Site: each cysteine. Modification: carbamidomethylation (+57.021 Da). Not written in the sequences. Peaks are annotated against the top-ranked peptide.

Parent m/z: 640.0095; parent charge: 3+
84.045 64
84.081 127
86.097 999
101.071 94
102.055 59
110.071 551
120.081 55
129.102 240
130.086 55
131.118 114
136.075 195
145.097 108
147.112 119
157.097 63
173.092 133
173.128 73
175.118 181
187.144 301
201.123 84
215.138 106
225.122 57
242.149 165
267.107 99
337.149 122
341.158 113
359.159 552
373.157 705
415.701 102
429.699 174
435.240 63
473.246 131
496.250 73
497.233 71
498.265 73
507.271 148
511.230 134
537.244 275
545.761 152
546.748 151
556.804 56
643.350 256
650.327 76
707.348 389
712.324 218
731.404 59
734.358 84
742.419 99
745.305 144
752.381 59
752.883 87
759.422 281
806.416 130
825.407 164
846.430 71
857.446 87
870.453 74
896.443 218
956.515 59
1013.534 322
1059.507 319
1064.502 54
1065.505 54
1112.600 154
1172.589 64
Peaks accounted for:
86.097 → immonium L/I
145.097 → a2
173.092 → b2
175.118 → y1
473.246 → y10-NH3 2+
498.265 → b11-H2O 2+
507.271 → b11 2+
537.244 → y5
556.804 → b12 2+
643.350 → y7-CH4SO
650.327 → y6
707.348 → y7
742.419 → y8-CH4SO
806.416 → y8
857.446 → b9
956.515 → b10
1013.534 → b11
1112.600 → b12
Top candidate: TASARPVSSVGVVGLGTM(+15.99)GR (90%)
Mods: oxidation on M18
Error: -1.8 ppm
Explained intensity: 34%
Backbone bonds with an ion: 9 of 19
Protein match: Peroxisomal bifunctional enzyme (EHHADH, Q08426)
Location: 291-310
Protein's organism: Homo sapiens
Precursor neutral mass: 1917.007 Da
Probably co-isolated: HEM(+15.99)PPHIYAISESAYR (3+, m/z 639.64): b2 267.107, y4 496.250, y6 712.324, b6 745.305, y7 825.407, y8 896.443, y9 1059.507, y10 1172.589

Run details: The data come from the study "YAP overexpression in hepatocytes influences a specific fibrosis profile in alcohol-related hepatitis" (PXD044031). Source species: Homo sapiens. Recorded for this sample: material: liver tissue; extract: insoluble fraction (RIPA pellet re-extraction). The protein sample was treated with trypsin for digestion. Mass spectrometer Q Exactive Plus, fragmentation HCD.